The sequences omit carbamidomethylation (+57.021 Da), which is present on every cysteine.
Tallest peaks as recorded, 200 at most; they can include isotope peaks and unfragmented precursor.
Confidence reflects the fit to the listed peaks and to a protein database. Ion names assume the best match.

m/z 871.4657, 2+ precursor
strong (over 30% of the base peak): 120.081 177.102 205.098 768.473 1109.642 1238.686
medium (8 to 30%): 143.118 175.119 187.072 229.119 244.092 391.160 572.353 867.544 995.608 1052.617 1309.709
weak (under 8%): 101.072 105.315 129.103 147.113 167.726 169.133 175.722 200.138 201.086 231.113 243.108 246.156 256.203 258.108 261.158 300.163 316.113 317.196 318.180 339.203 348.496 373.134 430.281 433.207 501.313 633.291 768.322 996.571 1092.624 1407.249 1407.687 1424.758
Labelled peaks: 101.072 (imm Q), 120.081 (imm F), 175.119 (y1), 177.102 (a2), 187.072 (internal-DA), 201.086 (internal-AE), 205.098 (b2), 229.119 (internal-LD), 243.108 (internal-GGQ), 244.092 (internal-EGG), 246.156 (y2), 258.108 (internal-AEG), 261.158 (internal-FL), 300.163 (y3-NH3), 316.113 (internal-DAE), 317.196 (y3), 318.180 (b3), 339.203 (internal-PVAA), 373.134 (internal-DAEG), 430.281 (y4), 433.207 (b4), 501.313 (y5), 572.353 (y6), 633.291 (b6), 768.473 (y8), 867.544 (y9), 995.608 (y10), 1052.617 (y11), 1092.624 (y12-NH3), 1109.642 (y12), 1238.686 (y13), 1309.709 (y14), 1424.758 (y15)
Sequences that fit:
  GFLDAEGGQVPVAALAAR, very strong
Chemical formula: C77H124N22O24; Calculated monoisotopic mass: 1740.9159 Da; Backbone bonds with an ion: 15 of 17; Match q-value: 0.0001; Order not fixed by the main ion series: G1-F2, P11-V12

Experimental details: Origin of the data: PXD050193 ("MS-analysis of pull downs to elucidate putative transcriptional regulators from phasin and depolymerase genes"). The sample was taken from Cupriavidus necator H16. Experimental condition: strain: Re2058/pCB113 (derived from H16); material: promoter pull-down eluate from crude protein extract; medium: mineral salts medium with canola oil and urea; treatment: promoter DNA pull-down. Peptides were produced with trypsin as the protease. The mass spectrometer used for acquisition was Q Exactive HF. Fragments with a clear isotope pattern were recalculated as singly charged ions.